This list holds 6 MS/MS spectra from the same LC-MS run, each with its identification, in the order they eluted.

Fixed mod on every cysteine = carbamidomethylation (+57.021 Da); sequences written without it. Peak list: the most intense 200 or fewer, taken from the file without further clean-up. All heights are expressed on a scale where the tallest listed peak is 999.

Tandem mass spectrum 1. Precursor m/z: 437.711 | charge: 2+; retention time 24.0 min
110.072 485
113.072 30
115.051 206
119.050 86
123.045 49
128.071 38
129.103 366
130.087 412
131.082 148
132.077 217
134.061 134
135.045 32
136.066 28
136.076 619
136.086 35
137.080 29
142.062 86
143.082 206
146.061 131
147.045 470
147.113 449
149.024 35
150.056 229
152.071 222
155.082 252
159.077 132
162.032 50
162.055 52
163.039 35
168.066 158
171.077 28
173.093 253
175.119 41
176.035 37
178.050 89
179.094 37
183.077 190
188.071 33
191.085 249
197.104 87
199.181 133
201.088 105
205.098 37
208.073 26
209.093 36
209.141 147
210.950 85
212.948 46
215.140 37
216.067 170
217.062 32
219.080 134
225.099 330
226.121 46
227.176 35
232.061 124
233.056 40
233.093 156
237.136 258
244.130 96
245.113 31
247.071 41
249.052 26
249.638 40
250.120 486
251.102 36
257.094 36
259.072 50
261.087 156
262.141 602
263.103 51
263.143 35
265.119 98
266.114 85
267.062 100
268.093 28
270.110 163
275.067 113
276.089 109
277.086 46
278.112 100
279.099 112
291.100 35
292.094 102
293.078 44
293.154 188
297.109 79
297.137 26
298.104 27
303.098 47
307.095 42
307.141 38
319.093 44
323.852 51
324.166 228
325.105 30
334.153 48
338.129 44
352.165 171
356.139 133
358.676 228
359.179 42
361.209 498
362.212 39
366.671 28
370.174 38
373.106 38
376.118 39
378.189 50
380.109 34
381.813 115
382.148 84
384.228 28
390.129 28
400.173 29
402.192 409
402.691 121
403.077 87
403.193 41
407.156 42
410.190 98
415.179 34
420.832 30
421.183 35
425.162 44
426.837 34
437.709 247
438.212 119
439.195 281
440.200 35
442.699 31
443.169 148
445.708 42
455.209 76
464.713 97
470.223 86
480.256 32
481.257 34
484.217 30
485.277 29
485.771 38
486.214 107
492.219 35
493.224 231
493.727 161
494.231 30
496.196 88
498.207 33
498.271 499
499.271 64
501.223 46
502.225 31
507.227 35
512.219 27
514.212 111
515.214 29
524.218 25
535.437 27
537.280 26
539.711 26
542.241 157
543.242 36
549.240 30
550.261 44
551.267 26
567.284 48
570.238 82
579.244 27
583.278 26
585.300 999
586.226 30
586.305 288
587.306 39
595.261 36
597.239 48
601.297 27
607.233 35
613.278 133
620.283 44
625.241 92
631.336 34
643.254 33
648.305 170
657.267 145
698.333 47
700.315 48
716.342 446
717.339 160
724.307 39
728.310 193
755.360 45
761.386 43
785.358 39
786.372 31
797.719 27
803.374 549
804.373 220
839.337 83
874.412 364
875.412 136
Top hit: ASMSHVDK [high]
Share of listed intensity explained: 46% | Backbone bonds with an ion: 7 of 7 | From protein: Inositol polyphosphate-5-phosphatase A (INPP5A, Q14642) | Taxon: Homo sapiens
Peak annotations: 110.072 -> imm. H, 129.103 -> y1-H2O, 130.087 -> y1-NH3, 131.082 -> a2, 147.113 -> y1, 159.077 -> b2, 244.130 -> y2-H2O, 245.113 -> y2-NH3, 249.638 -> y4²⁺, 262.141 -> y2, 263.143 -> y2 13C, 293.154 -> y5²⁺, 307.141 -> b6²⁺, 324.166 -> internal SHV, 338.129 -> internal MSH-H2O, 352.165 -> internal HVD, 356.139 -> internal MSH, 358.676 -> y6²⁺, 359.179 -> y6²⁺ 13C, 361.209 -> y3, 362.212 -> y3 13C, 402.192 -> y7²⁺, 402.691 -> y7²⁺ 13C, 403.193 -> y7²⁺ 13C2, 437.709 -> precursor²⁺, 438.212 -> precursor²⁺ 13C, 439.195 -> internal SHVD, 440.200 -> internal SHVD 13C, 443.169 -> internal SMSH, 455.209 -> internal MSHV, 480.256 -> y4-H2O, 486.214 -> a5, 496.196 -> b5-H2O, 498.271 -> y4, 499.271 -> y4 13C, 514.212 -> b5, 515.214 -> b5 13C, 585.300 -> y5, 586.305 -> y5 13C, 587.306 -> y5 13C2, 613.278 -> b6, 698.333 -> y6-H2O, 700.315 -> a7, 716.342 -> y6, 717.339 -> y6 13C, 728.310 -> b7, 785.358 -> y7-H2O, 803.374 -> y7, 804.373 -> y7 13C, 874.412 -> precursor, 875.412 -> precursor 13C

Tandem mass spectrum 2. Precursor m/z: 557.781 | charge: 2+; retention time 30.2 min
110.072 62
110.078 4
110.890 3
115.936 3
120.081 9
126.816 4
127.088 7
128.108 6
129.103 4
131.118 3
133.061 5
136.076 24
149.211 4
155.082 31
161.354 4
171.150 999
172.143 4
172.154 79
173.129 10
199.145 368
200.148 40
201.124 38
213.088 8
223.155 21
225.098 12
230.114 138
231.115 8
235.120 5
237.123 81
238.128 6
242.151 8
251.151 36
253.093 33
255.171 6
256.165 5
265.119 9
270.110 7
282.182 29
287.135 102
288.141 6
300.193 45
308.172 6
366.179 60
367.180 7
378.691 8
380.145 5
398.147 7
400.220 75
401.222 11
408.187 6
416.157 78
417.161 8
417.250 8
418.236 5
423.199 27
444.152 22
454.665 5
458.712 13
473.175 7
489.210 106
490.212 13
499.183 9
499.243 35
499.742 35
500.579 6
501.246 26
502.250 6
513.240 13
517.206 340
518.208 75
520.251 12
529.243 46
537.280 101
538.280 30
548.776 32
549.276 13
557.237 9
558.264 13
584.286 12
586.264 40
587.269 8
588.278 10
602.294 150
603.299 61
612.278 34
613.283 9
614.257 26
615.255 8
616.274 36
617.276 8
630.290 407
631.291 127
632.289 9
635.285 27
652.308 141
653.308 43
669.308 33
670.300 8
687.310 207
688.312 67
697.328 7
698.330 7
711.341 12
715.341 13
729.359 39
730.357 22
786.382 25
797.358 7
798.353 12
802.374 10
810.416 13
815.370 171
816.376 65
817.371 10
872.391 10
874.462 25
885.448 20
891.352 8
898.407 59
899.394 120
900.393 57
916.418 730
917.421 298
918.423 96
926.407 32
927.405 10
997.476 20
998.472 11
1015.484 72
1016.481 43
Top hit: VVTYDHIGPN [very high]
Share of listed intensity explained: 74% | Backbone bonds with an ion: 9 of 9 | From protein: Inositol polyphosphate-5-phosphatase A (INPP5A, Q14642) | Taxon: Homo sapiens
Peak annotations: 110.072 -> imm. H, 127.088 -> internal GP-CO, 133.061 -> y1, 136.076 -> imm. Y, 155.082 -> internal GP, 171.150 -> a2, 172.154 -> a2 13C, 173.129 -> internal VT-CO, 199.145 -> b2, 200.148 -> b2 13C, 201.124 -> internal VT, 213.088 -> y2-NH3, 223.155 -> internal HI-CO, 225.098 -> internal DH-CO, 230.114 -> y2, 231.115 -> y2 13C, 237.123 -> internal TY-CO, 238.128 -> internal TY-CO 13C, 251.151 -> internal HI, 253.093 -> internal DH, 265.119 -> internal TY, 270.110 -> y3-NH3, 282.182 -> b3-H2O, 287.135 -> y3, 288.141 -> y3 13C, 300.193 -> b3, 308.172 -> internal HIG, 366.179 -> internal DHI, 367.180 -> internal DHI 13C, 380.145 -> internal TYD, 400.220 -> y4, 401.222 -> y4 13C, 408.187 -> y7²⁺, 416.157 -> internal YDH, 417.161 -> internal YDH 13C, 423.199 -> internal DHIG, 458.712 -> y8²⁺, 499.243 -> y9-H2O²⁺, 499.742 -> y9-H2O²⁺ 13C, 517.206 -> internal TYDH, 518.208 -> internal TYDH 13C, 520.251 -> y5-NH3, 529.243 -> internal YDHI, 537.280 -> y5, 538.280 -> y5 13C, 548.776 -> precursor-H2O²⁺, 549.276 -> precursor-H2O²⁺ 13C, 635.285 -> y6-NH3, 652.308 -> y6, 653.308 -> y6 13C, 697.328 -> b6-H2O, 715.341 -> b6, 797.358 -> y7-H2O, 810.416 -> b7-H2O, 815.370 -> y7, 816.376 -> y7 13C, 885.448 -> b8, 898.407 -> y8-H2O, 899.394 -> y8-NH3, 900.393 -> y8-NH3 13C, 916.418 -> y8, 917.421 -> y8 13C, 918.423 -> y8 13C2, 997.476 -> y9-H2O, 998.472 -> y9-H2O 13C, 1015.484 -> y9, 1016.481 -> y9 13C

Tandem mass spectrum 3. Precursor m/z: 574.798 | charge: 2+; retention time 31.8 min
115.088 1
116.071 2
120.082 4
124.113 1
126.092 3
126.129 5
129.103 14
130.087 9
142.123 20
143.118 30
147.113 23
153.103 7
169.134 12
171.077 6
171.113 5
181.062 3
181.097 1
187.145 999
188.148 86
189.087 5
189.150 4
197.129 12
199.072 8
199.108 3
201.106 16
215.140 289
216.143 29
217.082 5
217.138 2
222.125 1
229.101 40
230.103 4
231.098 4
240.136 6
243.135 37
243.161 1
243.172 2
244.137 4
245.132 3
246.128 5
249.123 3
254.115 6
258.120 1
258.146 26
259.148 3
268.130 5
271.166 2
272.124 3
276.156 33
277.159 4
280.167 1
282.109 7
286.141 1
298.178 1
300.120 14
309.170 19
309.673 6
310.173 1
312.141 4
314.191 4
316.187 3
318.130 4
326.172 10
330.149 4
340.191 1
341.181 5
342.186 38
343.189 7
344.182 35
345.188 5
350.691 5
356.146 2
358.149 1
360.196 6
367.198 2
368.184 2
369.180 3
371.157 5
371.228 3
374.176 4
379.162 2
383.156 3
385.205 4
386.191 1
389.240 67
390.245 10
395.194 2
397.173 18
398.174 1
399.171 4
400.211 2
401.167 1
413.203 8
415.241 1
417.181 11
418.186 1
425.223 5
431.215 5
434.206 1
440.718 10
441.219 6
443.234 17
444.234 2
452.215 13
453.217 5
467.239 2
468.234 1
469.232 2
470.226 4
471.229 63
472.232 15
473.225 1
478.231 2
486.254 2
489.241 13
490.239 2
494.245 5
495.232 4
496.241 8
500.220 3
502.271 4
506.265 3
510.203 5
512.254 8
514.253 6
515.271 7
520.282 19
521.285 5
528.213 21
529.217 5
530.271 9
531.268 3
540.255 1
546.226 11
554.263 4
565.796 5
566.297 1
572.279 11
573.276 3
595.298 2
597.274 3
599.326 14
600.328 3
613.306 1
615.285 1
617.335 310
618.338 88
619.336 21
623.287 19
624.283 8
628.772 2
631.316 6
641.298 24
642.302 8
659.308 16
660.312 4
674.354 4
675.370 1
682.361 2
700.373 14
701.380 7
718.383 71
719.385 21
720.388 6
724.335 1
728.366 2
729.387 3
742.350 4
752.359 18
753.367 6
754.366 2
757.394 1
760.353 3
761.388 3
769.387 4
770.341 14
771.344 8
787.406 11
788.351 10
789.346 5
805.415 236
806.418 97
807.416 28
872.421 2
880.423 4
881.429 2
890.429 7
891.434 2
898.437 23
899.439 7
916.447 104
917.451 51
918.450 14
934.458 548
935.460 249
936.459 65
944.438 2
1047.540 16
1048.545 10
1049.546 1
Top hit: TLESTPMLEK [very high]
Share of listed intensity explained: 87% | Backbone bonds with an ion: 9 of 9 | From protein: Inositol polyphosphate-5-phosphatase A (INPP5A, Q14642) | Taxon: Homo sapiens
Peak annotations: 129.103 -> y1-H2O, 130.087 -> y1-NH3, 147.113 -> y1, 171.077 -> internal ST-H2O, 171.113 -> internal TP-CO, 181.097 -> internal TP-H2O, 187.145 -> a2, 188.148 -> a2 13C, 189.087 -> internal ST, 189.150 -> a2 13C2, 197.129 -> b2-H2O, 199.072 -> internal ES-H2O, 199.108 -> internal TP, 201.106 -> internal PM-CO, 215.140 -> b2, 216.143 -> b2 13C, 217.082 -> internal ES, 217.138 -> internal ML-CO, 229.101 -> internal PM, 230.103 -> internal PM 13C, 243.135 -> internal LE, 244.137 -> internal LE 13C, 245.132 -> internal ML, 258.146 -> y2-H2O, 259.148 -> y2-H2O 13C, 268.130 -> internal STP-H2O, 276.156 -> y2, 277.159 -> y2 13C, 286.141 -> internal STP, 300.120 -> internal EST-H2O, 309.170 -> y5²⁺, 309.673 -> y5²⁺ 13C, 310.173 -> y5²⁺ 13C2, 312.141 -> internal TPM-H2O, 316.187 -> a3, 318.130 -> internal EST, 326.172 -> b3-H2O, 330.149 -> internal TPM, 342.186 -> internal PML, 343.189 -> internal PML 13C, 344.182 -> b3, 345.188 -> b3 13C, 350.691 -> y6-H2O²⁺, 371.228 -> y3-H2O, 374.176 -> internal MLE, 389.240 -> y3, 390.245 -> y3 13C, 413.203 -> b4-H2O, 417.181 -> internal STPM, 418.186 -> internal STPM 13C, 431.215 -> b4, 443.234 -> internal TPML, 444.234 -> internal TPML 13C, 471.229 -> internal PMLE, 472.232 -> internal PMLE 13C, 502.271 -> y4-H2O, 514.253 -> b5-H2O, 515.271 -> y9-H2O²⁺, 520.282 -> y4, 521.285 -> y4 13C, 565.796 -> precursor-H2O²⁺, 566.297 -> precursor-H2O²⁺ 13C, 599.326 -> y5-H2O, 600.328 -> y5-H2O 13C, 617.335 -> y5, 618.338 -> y5 13C, 619.336 -> y5 13C2, 700.373 -> y6-H2O, 701.380 -> y6-H2O 13C, 718.383 -> y6, 719.385 -> y6 13C, 720.388 -> y6 13C2, 742.350 -> b7-H2O, 760.353 -> b7, 787.406 -> y7-H2O, 805.415 -> y7, 806.418 -> y7 13C, 807.416 -> y7 13C2, 916.447 -> y8-H2O, 917.451 -> y8-H2O 13C, 918.450 -> y8-H2O 13C2, 934.458 -> y8, 935.460 -> y8 13C, 936.459 -> y8 13C2, 1047.540 -> y9, 1048.545 -> y9 13C, 1049.546 -> y9 13C2

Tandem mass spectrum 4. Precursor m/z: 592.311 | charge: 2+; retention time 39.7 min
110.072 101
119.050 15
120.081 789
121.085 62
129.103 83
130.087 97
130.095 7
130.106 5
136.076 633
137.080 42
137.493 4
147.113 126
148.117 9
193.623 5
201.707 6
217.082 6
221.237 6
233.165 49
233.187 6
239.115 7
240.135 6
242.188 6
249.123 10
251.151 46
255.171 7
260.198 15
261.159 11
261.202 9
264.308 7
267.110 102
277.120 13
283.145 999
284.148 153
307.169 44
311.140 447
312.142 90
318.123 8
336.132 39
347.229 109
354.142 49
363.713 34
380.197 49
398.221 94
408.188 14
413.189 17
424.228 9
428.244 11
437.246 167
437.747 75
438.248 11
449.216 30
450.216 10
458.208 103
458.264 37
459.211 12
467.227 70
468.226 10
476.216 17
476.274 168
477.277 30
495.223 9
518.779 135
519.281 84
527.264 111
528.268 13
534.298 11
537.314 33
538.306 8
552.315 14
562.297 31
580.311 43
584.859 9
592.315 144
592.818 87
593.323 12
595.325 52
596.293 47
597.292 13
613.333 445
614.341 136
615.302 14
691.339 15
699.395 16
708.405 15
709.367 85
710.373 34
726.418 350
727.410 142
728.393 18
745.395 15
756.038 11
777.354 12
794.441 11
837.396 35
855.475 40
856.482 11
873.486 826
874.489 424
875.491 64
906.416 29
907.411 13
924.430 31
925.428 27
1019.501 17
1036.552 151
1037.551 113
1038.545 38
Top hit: FYFLHESLK [very high]
Share of listed intensity explained: 91% | Backbone bonds with an ion: 8 of 8 | From protein: Inositol polyphosphate-5-phosphatase A (INPP5A, Q14642) | Taxon: Homo sapiens
Peak annotations: 110.072 -> imm. H, 120.081 -> imm. F, 121.085 -> imm. F 13C, 129.103 -> y1-H2O, 130.087 -> y1-NH3, 130.106 -> y1-H2O 13C, 136.076 -> imm. Y, 137.080 -> imm. Y 13C, 147.113 -> y1, 148.117 -> y1 13C, 217.082 -> internal ES, 233.165 -> internal FL-CO, 239.115 -> internal HE-CO, 242.188 -> y2-H2O, 251.151 -> internal LH, 260.198 -> y2, 261.159 -> internal FL, 267.110 -> internal HE, 283.145 -> a2, 284.148 -> a2 13C, 307.169 -> y5²⁺, 311.140 -> b2, 312.142 -> b2 13C, 336.132 -> internal HES-H2O, 347.229 -> y3, 354.142 -> internal HES, 363.713 -> y6²⁺, 380.197 -> internal LHE, 398.221 -> internal FLH, 428.244 -> y7-H2O²⁺, 437.246 -> y7²⁺, 437.747 -> y7²⁺ 13C, 438.248 -> y7²⁺ 13C2, 458.208 -> b3, 458.264 -> y4-H2O, 459.211 -> b3 13C, 467.227 -> internal LHES, 468.226 -> internal LHES 13C, 476.274 -> y4, 477.277 -> y4 13C, 518.779 -> y8²⁺, 519.281 -> y8²⁺ 13C, 527.264 -> internal FLHE, 528.268 -> internal FLHE 13C, 592.315 -> precursor²⁺, 592.818 -> precursor²⁺ 13C, 593.323 -> precursor²⁺ 13C2, 595.325 -> y5-H2O, 613.333 -> y5, 614.341 -> y5 13C, 708.405 -> y6-H2O, 726.418 -> y6, 837.396 -> b6, 855.475 -> y7-H2O, 856.482 -> y7-H2O 13C, 873.486 -> y7, 874.489 -> y7 13C, 875.491 -> y7 13C2, 906.416 -> b7-H2O, 907.411 -> b7-H2O 13C, 924.430 -> b7, 925.428 -> b7 13C, 1019.501 -> b8-H2O, 1036.552 -> y8, 1037.551 -> y8 13C, 1038.545 -> y8 13C2

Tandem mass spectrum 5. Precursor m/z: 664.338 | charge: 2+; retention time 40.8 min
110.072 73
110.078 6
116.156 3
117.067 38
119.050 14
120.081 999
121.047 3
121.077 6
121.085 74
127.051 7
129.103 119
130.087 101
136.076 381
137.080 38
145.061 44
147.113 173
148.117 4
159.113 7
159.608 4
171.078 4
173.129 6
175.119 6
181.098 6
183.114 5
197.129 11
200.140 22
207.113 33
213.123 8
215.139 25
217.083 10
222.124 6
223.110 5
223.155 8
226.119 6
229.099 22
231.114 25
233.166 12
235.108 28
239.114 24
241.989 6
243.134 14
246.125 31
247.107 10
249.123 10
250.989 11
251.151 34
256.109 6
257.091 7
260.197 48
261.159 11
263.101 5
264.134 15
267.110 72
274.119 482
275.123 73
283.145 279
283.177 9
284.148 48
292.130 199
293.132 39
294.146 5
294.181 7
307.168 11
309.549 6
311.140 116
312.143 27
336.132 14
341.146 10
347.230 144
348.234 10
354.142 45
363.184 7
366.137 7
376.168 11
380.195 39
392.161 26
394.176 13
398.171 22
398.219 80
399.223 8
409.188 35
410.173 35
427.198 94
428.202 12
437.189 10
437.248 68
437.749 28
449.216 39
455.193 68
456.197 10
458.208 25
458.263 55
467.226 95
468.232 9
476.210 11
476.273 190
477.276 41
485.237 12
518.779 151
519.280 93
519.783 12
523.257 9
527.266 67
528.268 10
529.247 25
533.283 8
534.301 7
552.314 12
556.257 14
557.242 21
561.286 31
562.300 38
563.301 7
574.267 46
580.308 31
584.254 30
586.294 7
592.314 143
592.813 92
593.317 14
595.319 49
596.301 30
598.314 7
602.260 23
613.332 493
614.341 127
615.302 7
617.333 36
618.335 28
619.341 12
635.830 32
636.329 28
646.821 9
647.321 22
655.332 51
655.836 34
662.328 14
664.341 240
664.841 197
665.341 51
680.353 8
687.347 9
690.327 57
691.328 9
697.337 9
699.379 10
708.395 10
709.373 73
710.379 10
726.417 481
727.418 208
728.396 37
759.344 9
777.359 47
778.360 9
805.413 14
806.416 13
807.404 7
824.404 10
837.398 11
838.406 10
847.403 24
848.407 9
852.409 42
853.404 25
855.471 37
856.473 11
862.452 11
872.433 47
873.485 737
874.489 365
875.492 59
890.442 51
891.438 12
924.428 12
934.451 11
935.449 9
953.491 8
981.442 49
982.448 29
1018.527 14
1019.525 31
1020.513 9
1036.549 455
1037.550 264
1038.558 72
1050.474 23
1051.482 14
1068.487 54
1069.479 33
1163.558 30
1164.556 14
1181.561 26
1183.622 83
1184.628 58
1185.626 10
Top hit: GSFYFLHESLK [very high]
Share of listed intensity explained: 87% | Backbone bonds with an ion: 10 of 10 | From protein: Inositol polyphosphate-5-phosphatase A (INPP5A, Q14642) | Taxon: Homo sapiens
Peak annotations: 110.072 -> imm. H, 117.067 -> a2, 120.081 -> imm. F, 121.085 -> imm. F 13C, 127.051 -> b2-H2O, 129.103 -> y1-H2O, 130.087 -> y1-NH3, 136.076 -> imm. Y, 137.080 -> imm. Y 13C, 145.061 -> b2, 147.113 -> y1, 148.117 -> y1 13C, 207.113 -> internal SF-CO, 217.083 -> internal ES, 223.155 -> internal LH-CO, 233.166 -> internal FL-CO, 235.108 -> internal SF, 239.114 -> internal HE-CO, 251.151 -> internal LH, 260.197 -> y2, 261.159 -> internal FL, 264.134 -> a3, 267.110 -> internal HE, 274.119 -> b3-H2O, 275.123 -> b3-H2O 13C, 283.145 -> internal FY-CO, 284.148 -> internal FY-CO 13C, 292.130 -> b3, 293.132 -> b3 13C, 307.168 -> y5²⁺, 311.140 -> internal FY, 312.143 -> internal FY 13C, 336.132 -> internal HES-H2O, 347.230 -> y3, 348.234 -> y3 13C, 354.142 -> internal HES, 380.195 -> internal LHE, 398.171 -> internal SFY, 398.219 -> internal FLH, 399.223 -> internal FLH 13C, 427.198 -> a4, 428.202 -> a4 13C, 437.248 -> y7²⁺, 437.749 -> y7²⁺ 13C, 455.193 -> b4, 456.197 -> b4 13C, 458.208 -> internal FYF, 458.263 -> y4-H2O, 467.226 -> internal LHES, 468.232 -> internal LHES 13C, 476.273 -> y4, 477.276 -> y4 13C, 518.779 -> y8²⁺, 519.280 -> y8²⁺ 13C, 519.783 -> y8²⁺ 13C2, 527.266 -> internal FLHE, 528.268 -> internal FLHE 13C, 561.286 -> internal YFLH, 574.267 -> a5, 584.254 -> b5-H2O, 592.314 -> y9²⁺, 592.813 -> y9²⁺ 13C, 593.317 -> y9²⁺ 13C2, 595.319 -> y5-H2O, 596.301 -> y5-NH3, 602.260 -> b5, 613.332 -> y5, 614.341 -> y5 13C, 635.830 -> y10²⁺, 636.329 -> y10²⁺ 13C, 655.332 -> precursor-H2O²⁺, 655.836 -> precursor-H2O²⁺ 13C, 664.341 -> precursor²⁺, 664.841 -> precursor²⁺ 13C, 665.341 -> precursor²⁺ 13C2, 697.337 -> b6-H2O, 726.417 -> y6, 727.418 -> y6 13C, 852.409 -> b7, 855.471 -> y7-H2O, 856.473 -> y7-H2O 13C, 873.485 -> y7, 874.489 -> y7 13C, 875.492 -> y7 13C2, 981.442 -> b8, 982.448 -> b8 13C, 1019.525 -> y8-NH3, 1036.549 -> y8, 1037.550 -> y8 13C, 1038.558 -> y8 13C2, 1050.474 -> b9-H2O, 1051.482 -> b9-H2O 13C, 1068.487 -> b9, 1163.558 -> b10-H2O, 1164.556 -> b10-H2O 13C, 1181.561 -> b10, 1183.622 -> y9, 1184.628 -> y9 13C, 1185.626 -> y9 13C2

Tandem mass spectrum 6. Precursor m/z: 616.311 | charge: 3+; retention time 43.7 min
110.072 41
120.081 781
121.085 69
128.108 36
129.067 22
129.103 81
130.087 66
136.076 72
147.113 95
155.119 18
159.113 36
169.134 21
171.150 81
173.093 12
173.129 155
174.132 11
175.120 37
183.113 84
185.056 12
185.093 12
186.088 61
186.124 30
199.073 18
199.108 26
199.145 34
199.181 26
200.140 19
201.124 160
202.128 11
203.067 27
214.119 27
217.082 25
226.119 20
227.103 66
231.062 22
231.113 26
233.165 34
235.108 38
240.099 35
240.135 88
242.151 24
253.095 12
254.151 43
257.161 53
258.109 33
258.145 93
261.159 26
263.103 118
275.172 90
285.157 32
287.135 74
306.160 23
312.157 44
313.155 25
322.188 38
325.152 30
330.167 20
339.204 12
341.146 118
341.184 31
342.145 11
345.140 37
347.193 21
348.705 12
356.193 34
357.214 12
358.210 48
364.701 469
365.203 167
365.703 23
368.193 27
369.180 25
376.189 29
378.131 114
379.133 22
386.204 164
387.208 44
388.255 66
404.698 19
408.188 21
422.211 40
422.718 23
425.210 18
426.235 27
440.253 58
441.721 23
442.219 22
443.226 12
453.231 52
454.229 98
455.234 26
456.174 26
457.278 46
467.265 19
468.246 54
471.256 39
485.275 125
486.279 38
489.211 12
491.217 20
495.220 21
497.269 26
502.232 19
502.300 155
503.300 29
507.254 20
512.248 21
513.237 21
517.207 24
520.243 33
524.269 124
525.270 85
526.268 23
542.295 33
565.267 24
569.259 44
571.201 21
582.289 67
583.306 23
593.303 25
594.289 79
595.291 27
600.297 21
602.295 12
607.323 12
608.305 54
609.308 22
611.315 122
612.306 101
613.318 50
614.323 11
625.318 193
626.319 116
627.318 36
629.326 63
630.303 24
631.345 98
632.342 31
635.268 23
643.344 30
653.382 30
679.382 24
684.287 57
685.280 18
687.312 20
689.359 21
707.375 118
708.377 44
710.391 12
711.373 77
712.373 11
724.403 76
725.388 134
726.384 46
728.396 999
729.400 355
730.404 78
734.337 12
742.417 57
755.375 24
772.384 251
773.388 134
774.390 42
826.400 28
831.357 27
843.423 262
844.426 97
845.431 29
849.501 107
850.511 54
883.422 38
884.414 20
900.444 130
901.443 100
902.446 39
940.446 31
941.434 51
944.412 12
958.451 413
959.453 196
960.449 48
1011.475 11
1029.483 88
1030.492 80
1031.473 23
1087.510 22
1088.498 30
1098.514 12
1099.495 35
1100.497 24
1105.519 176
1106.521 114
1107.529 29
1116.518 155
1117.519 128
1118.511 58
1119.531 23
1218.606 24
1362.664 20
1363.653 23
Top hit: VTANVGSLFDDPENLQK [very high]
Share of listed intensity explained: 64% | Backbone bonds with an ion: 14 of 16 | From protein: Inositol polyphosphate-5-phosphatase A (INPP5A, Q14642) | Taxon: Homo sapiens
Peak annotations: 120.081 -> imm. F, 121.085 -> imm. F 13C, 129.103 -> y1-H2O, 130.087 -> y1-NH3, 147.113 -> y1, 173.093 -> internal TA, 173.129 -> a2, 174.132 -> a2 13C, 183.113 -> b2-H2O, 186.088 -> internal AN, 186.124 -> internal NV-CO, 199.108 -> internal PE-CO, 201.124 -> b2, 202.128 -> b2 13C, 203.067 -> internal DD-CO, 214.119 -> internal NV, 227.103 -> internal PE, 231.062 -> internal DD, 233.165 -> internal LF-CO, 235.108 -> internal FD-CO, 242.151 -> internal LQ, 254.151 -> b3-H2O, 257.161 -> y2-H2O, 258.145 -> y2-NH3, 261.159 -> internal LF, 263.103 -> internal FD, 275.172 -> y2, 285.157 -> internal ANV, 287.135 -> internal TAN, 341.146 -> internal PEN, 356.193 -> internal NLQ, 357.214 -> internal VGSL, 358.210 -> a4, 364.701 -> y6²⁺, 365.203 -> y6²⁺ 13C, 365.703 -> y6²⁺ 13C2, 368.193 -> b4-H2O, 369.180 -> b4-NH3, 376.189 -> internal LFD, 378.131 -> internal FDD, 379.133 -> internal FDD 13C, 386.204 -> b4, 387.208 -> b4 13C, 388.255 -> y3, 422.211 -> y7²⁺, 454.229 -> internal PENL, 455.234 -> internal PENL 13C, 456.174 -> internal DPEN, 457.278 -> a5, 467.265 -> b5-H2O, 468.246 -> b5-NH3, 485.275 -> b5, 486.279 -> b5 13C, 491.217 -> internal LFDD, 502.300 -> y4, 503.300 -> y4 13C, 542.295 -> b6, 582.289 -> internal PENLQ, 611.315 -> b7-H2O, 612.306 -> b7-NH3, 629.326 -> b7, 631.345 -> y5, 632.342 -> y5 13C, 710.391 -> y6-H2O, 711.373 -> y6-NH3, 712.373 -> y6-NH3 13C, 724.403 -> b8-H2O, 725.388 -> b8-NH3, 728.396 -> y6, 729.400 -> y6 13C, 730.404 -> y6 13C2, 742.417 -> b8, 826.400 -> y7-NH3, 843.423 -> y7, 844.426 -> y7 13C, 845.431 -> y7 13C2, 940.446 -> y8-H2O, 958.451 -> y8, 959.453 -> y8 13C, 960.449 -> y8 13C2, 1087.510 -> y9-H2O, 1088.498 -> y9-NH3, 1105.519 -> y9, 1106.521 -> y9 13C, 1107.529 -> y9 13C2, 1119.531 -> b11, 1218.606 -> y10, 1362.664 -> y12

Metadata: Taxon: Homo sapiens. Fragmentation used: HCD.